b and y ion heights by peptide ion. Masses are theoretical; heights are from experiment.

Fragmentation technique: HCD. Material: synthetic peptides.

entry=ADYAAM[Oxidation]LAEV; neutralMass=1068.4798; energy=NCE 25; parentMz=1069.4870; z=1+
[952.41, 52] <b9>
[883.42, 3] <y8>
[823.37, 78] <b8>
[752.33, 100] <b7>
[720.36, 2] <y7>
[649.32, 13] <y6>
[639.24, 98] <b6>
[578.29, 24] <y5>
[492.21, 36] <b5>
[431.25, 2] <y4>
[421.17, 17] <b4>
[350.13, 12] <b3>
[318.17, 2] <y3>
[247.13, 1] <y2>
$$$$

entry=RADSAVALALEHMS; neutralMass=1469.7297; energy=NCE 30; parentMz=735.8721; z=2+
[1234.65, 3] <b12>
[1128.57, 3] <y11>
[1097.59, 83] <b11>
[968.55, 18] <b10>
[871.43, 4] <y8>
[855.47, 25] <b9>
[800.40, 1] <y7>
[784.43, 16] <b8>
[687.31, 6] <y6>
[683.35, 35] <b13++>
[671.35, 10] <b7>
[617.83, 100] <b12++>
[616.28, 5] <y5>
[600.31, 6] <b6>
[549.30, 4] <b11++>
[503.19, 9] <y4>
[484.78, 10] <b10++>
[428.24, 22] <b9++>
[392.72, 12] <b8++>
[374.15, 38] <y3>
[343.17, 12] <b3>
[336.18, 3] <b7++>
[237.09, 4] <y2>
$$$$

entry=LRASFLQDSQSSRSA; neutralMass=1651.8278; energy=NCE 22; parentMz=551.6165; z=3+
[1018.53, 7] <b9>
[965.43, 8] <y9>
[931.50, 17] <b8>
[837.37, 48] <y8>
[816.47, 23] <b7>
[782.40, 7] <b14++>
[738.88, 17] <b13++>
[722.34, 28] <y7>
[688.41, 55] <b6>
[635.31, 41] <y6>
[617.31, 16] <b11++>
[575.33, 36] <b5>
[573.80, 19] <b10++>
[539.76, 3] <y10++>
[509.77, 40] <b9++>
[507.25, 100] <y5>
[483.22, 16] <y9++>
[466.25, 41] <b8++>
[428.26, 8] <b4>
[420.22, 25] <y4>
[419.19, 9] <y8++>
[408.74, 37] <b7++>
[361.68, 15] <y7++>
[344.71, 21] <b6++>
[333.19, 9] <y3>
[318.16, 9] <y6++>
[270.19, 3] <b2>
[177.09, 9] <y2>
$$$$

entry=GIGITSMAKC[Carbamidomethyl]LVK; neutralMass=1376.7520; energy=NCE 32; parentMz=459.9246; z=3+
[1037.55, 55] <y9>
[936.50, 38] <y8>
[849.47, 36] <y7>
[718.43, 39] <y6>
[647.39, 17] <y5>
[604.33, 100] <y11++>
[575.82, 10] <y10++>
[519.28, 90] <y9++>
[468.75, 31] <y8++>
[425.24, 4] <y7++>
[246.18, 11] <y2>
[228.13, 9] <b3>
[171.11, 51] <b2>
[147.11, 38] <y1>
$$$$

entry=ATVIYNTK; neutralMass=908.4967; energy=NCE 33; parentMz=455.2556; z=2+
[838.47, 3] <y7>
[737.42, 37] <y6>
[638.35, 86] <y5>
[525.27, 100] <y4>
[362.20, 51] <y3>
[319.68, 1] <y5++>
[272.16, 3] <b3>
[248.16, 37] <y2>
[173.09, 33] <b2>
[147.11, 12] <y1>
$$$$

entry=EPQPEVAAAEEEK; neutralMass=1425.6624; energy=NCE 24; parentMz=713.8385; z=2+
[1200.57, 4] <y11>
[1072.52, 91] <y10>
[975.46, 7] <y9>
[846.42, 28] <y8>
[747.35, 100] <y7>
[680.33, 1] <b6>
[676.31, 49] <y6>
[649.32, 7] <y12++>
[605.28, 30] <y5>
[600.79, 22] <y11++>
[536.76, 97] <y10++>
[534.24, 18] <y4>
[405.20, 12] <y3>
[355.16, 16] <b3>
[276.16, 11] <y2>
[227.10, 13] <b2>
[147.11, 5] <y1>
$$$$

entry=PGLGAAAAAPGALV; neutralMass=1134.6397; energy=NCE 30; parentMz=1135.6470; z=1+
[1018.57, 9] <b13>
[905.48, 14] <b12>
[680.37, 100] <b9>
[609.34, 90] <b8>
[538.30, 58] <b7>
[527.32, 12] <y6>
[467.26, 51] <b6>
[456.28, 51] <y5>
[396.22, 35] <b5>
[325.19, 11] <b4>
[268.17, 11] <b3>
[155.08, 9] <b2>
$$$$